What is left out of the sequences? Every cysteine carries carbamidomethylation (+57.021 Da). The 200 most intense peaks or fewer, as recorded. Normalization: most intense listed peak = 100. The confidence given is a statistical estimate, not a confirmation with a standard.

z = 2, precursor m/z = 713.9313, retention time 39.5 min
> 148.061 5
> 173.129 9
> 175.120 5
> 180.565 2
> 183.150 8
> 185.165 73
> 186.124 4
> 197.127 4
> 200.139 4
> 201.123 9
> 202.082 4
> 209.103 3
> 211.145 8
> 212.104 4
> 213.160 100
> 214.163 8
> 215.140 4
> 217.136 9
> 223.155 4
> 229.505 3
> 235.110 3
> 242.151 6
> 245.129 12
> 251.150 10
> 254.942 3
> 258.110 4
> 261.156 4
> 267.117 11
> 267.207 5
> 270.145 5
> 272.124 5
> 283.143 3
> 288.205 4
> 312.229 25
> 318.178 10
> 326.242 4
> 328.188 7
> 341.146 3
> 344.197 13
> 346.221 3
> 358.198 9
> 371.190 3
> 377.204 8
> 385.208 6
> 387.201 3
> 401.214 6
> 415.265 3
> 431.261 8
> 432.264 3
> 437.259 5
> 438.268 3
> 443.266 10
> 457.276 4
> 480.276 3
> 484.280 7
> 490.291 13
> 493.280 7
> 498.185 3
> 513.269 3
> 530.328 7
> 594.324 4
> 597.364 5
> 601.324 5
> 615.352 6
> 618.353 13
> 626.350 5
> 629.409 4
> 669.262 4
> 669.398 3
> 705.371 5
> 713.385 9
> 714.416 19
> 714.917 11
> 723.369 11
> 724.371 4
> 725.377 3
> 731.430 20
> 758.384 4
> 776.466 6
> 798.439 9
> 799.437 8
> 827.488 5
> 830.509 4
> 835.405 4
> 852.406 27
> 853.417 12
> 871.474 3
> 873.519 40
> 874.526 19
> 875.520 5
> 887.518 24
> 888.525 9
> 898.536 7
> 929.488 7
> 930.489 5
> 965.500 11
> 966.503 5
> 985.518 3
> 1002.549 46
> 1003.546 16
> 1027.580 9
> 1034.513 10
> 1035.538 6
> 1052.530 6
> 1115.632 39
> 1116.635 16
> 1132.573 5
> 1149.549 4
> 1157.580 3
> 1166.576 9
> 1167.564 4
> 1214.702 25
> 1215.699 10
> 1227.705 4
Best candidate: VLVLDGVIQLTEK
Confidence: almost certain, 99%
Could also be: none in contention
Modifications: none
Elemental formula: C65H115N15O20
Calculated monoisotopic mass: 1425.8443 Da
Error: +2.6 ppm
Backbone bonds with an ion: 9 of 12
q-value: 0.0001
Neutral mass: 1425.848 Da
Assignments:
| m/z | ion |
|---|---|
| 185.165 | a2 |
| 197.127 | LT-H2O internal |
| 213.160 | b2 |
| 214.163 | b2 13C |
| 215.140 | LT internal |
| 242.151 | IQ internal |
| 272.124 | DGV internal |
| 312.229 | b3 |
| 326.242 | LVL internal |
| 328.188 | VLD internal |
| 377.204 | y3 |
| 385.208 | VLDG internal |
| 490.291 | y4 |
| 597.364 | b6 |
| 601.324 | y5-NH3 |
| 618.353 | y5 |
| 731.430 | y6 |
| 830.509 | y7 |
| 887.518 | y8 |
| 888.525 | y8 13C |
| 985.518 | y9-NH3 |
| 1002.549 | y9 |
| 1003.546 | y9 13C |
| 1115.632 | y10 |
| 1116.635 | y10 13C |
| 1214.702 | y11 |
| 1215.699 | y11 13C |
Another precursor seems to contribute: HLLETEELSNVPFVVLGNK (3+), giving b2 251.150, y2 261.156, y3 318.178, y4 431.261, b4 493.280, y5 530.328, b5 594.324, b6 723.369, y7 776.466, y8 873.519, b8 965.500, b9 1052.530, b10 1166.576

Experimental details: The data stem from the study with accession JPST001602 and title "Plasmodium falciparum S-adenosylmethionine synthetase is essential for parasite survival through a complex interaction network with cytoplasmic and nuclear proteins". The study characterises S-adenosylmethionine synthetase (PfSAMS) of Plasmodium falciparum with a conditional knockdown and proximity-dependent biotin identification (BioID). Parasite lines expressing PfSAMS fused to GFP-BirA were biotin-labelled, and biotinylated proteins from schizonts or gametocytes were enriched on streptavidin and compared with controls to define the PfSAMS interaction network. Sample details: organism: Plasmodium falciparum; strain: NF54; extract: streptavidin pull-down of biotinylated proteins; method: nanoLC-MS/MS Orbitrap Exploris 480 DDA positive mode. Proteolytic enzyme: trypsin. For these spectra the fragmentation method was HCD.